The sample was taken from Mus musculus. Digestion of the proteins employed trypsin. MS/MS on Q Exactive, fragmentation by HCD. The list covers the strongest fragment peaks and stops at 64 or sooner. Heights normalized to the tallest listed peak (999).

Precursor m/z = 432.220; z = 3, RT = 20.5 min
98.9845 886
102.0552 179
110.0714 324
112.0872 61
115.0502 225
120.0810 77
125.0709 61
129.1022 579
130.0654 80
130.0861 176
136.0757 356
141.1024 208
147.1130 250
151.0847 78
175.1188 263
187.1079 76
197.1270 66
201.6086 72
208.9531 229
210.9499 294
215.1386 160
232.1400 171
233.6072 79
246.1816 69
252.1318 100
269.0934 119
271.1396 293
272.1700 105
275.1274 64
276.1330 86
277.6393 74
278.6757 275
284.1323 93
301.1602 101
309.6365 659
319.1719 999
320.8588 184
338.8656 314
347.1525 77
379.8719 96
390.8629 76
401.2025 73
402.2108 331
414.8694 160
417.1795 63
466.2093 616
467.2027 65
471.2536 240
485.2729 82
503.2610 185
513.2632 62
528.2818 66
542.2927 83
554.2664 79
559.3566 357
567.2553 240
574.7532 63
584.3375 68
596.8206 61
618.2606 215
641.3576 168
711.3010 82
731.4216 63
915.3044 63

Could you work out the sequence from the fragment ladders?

For precursor m/z 432.220 and charge 3+: neutral mass 1293.638 Da.

Starting from water plus a proton (19.018), the y series reads from the C-terminus:
y1 175.1188: +156.1010 = R
y2 232.1400: +57.0212 = G
y3 319.1719: +87.0319 = S
y4 466.2093: +147.0374 = M(+15.99)
y5 567.2553: +101.0460 = T
y7 711.3010: +144.0457 = tentatively G + S, order unknown
From: last y ion; to: whole peptide (MH+); difference: 583.34 = an unread stretch

Reading the b ions from the N-terminus, with a proton (1.007) as the start:
b 471.2536: +470.2463 = an unread stretch
b 584.3375: +113.0839 = L/I
b 641.3576: +57.0201 = G

From b 641.3576, y 567.2553 and the neutral mass: 87.04 = S

Sequence with mass gaps: [470.2463]LGSTM[+15.9949]SGR. L = Leu or Ile.

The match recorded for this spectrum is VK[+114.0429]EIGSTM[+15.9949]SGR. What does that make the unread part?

470.2463 = VK[+114.0429]E (calculated 470.249)
Whole peptide: calculated 1293.635 Da, measured 1293.638.

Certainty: confident, 99%
Matched peaks: 319.1719 is y3; 466.2093 is y4; 402.2108 is y4-CH4SO; 175.1188 is y1; 567.2553 is y5; 471.2536 is b3; 102.0552 is imm(E); 232.1400 is y2; 641.3576 is b5; 301.1602 is y3-H2O; 252.1318 is y5-CH4SO^2+; 284.1323 is y5^2+; 542.2927 is internal K[+114.0429]EIG; 711.3010 is y7; 485.2729 is internal K[+114.0429]EI; 233.6072 is y4^2+; 151.0847 is y3-H2O^2+; 347.1525 is y7-H2O^2+; 201.6086 is y4-CH4SO^2+; 584.3375 is b4; 275.1274 is y5-H2O^2+; 112.0872 is imm(R-NH3)